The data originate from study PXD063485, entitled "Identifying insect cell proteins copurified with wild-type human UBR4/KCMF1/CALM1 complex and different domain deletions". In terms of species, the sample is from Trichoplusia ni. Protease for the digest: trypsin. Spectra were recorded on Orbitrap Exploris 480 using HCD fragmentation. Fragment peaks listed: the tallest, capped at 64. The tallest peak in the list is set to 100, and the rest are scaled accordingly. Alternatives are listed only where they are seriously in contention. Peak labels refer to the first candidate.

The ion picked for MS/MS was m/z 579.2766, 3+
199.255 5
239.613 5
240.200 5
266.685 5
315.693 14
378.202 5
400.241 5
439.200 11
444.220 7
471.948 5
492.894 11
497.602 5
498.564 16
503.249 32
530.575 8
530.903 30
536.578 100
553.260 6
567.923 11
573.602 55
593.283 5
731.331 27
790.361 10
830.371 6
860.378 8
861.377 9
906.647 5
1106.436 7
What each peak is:
  315.693 y5++
  503.249 y8++
  790.361 y14++
  444.220 b4
  731.331 b7
  860.378 b8
  1106.436 b10
  573.602 parent-NH3+++
  861.377 b8 M+1
Possible identities:
1. RASEATDEMDRGRNK	90%
Modifications: none | Calculated mass: 1734.8067 Da | Precursor mass error: +0.7 ppm | Bonds covered: 5 of 14 | Observed mass: 1734.808 Da